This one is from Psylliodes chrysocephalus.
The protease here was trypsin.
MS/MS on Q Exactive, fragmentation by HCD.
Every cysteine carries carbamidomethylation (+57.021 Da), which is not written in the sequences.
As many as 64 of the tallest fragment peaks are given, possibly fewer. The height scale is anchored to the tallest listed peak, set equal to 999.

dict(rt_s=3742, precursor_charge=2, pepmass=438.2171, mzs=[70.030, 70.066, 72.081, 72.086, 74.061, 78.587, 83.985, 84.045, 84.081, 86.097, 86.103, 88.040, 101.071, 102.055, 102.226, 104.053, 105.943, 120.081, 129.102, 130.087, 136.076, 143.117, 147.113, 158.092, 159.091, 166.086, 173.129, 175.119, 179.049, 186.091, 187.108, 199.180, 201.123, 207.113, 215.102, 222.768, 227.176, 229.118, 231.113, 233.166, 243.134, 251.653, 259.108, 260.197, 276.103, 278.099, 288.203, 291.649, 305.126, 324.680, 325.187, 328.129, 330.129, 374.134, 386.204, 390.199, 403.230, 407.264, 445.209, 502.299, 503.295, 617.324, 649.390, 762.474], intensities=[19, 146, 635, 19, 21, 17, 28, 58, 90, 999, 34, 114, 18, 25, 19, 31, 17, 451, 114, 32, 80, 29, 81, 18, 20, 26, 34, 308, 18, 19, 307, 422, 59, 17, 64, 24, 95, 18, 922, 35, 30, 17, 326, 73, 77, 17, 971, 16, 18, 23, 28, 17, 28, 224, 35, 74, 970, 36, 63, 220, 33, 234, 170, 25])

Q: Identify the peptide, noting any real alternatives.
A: [Gln->pyro-Glu]-QFDVDLR
Est. probability: 99%
Could also be: -

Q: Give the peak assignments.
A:
- Imm-L/I, 86.097
- y2+, 288.203
- y3+, 403.230
- a2+, 231.113
- Imm-V, 72.081
- Imm-F, 120.081
- b2+, 259.108
- y1+, 175.119
- DV-CO internal, 187.108
- y5+, 617.324
- b3+, 374.134
- y4+, 502.299
- Imm-D, 88.040
- DV internal, 215.102
- DL-CO internal, 201.123
- a1+, 84.045
- y3-NH3+, 386.204
- DVD internal, 330.129
- DL internal, 229.118
- Imm-Q, 101.071
- y1-NH3+, 158.092
- y4++, 251.653